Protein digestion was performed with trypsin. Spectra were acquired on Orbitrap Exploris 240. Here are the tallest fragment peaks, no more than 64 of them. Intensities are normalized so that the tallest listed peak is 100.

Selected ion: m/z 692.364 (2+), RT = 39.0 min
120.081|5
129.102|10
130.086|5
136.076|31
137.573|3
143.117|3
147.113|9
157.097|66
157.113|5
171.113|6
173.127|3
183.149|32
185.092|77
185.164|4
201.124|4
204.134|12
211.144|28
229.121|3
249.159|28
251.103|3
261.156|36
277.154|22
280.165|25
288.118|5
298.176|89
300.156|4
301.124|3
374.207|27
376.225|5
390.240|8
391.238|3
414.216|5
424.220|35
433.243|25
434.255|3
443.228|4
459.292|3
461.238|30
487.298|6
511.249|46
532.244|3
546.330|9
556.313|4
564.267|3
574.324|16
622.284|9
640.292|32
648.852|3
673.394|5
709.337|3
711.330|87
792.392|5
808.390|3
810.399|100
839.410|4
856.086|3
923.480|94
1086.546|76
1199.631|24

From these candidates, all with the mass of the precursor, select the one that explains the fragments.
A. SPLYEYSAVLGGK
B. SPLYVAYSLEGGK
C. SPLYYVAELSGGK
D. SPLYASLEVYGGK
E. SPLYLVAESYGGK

Choice E, SPLYLVAESYGGK. Matched b and y ions per candidate: 10 for A, 10 for B, 10 for C, 11 for D and 17 for E.

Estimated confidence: almost certain
Fragment assignments: 129.102 is y(1)-H2O | 130.086 is y(1)-NH3 | 136.076 is imm(Y) | 143.117 is int. VA-CO | 147.113 is y(1) | 157.097 is a(2) | 171.113 is int. VA | 183.149 is int. PL-CO | 185.092 is b(2) | 204.134 is y(2) | 211.144 is int. PL | 249.159 is int. LY-CO | 251.103 is int. SY | 261.156 is y(3) | 277.154 is int. LY | 280.165 is b(3)-H2O | 288.118 is int. AES | 298.176 is b(3) | 300.156 is int. VAE | 374.207 is int. PLY | 376.225 is int. YLV | 390.240 is int. LYL | 424.220 is y(4) | 433.243 is a(4) | 443.228 is b(4)-H2O | 461.238 is b(4) | 511.249 is y(5) | 546.330 is a(5) | 556.313 is b(5)-H2O | 574.324 is b(5) | 622.284 is y(6)-H2O | 640.292 is y(6) | 648.852 is y(12)^2 | 673.394 is b(6) | 711.330 is y(7) | 792.392 is y(8)-H2O | 810.399 is y(8) | 923.480 is y(9) | 1086.546 is y(10) | 1199.631 is y(11)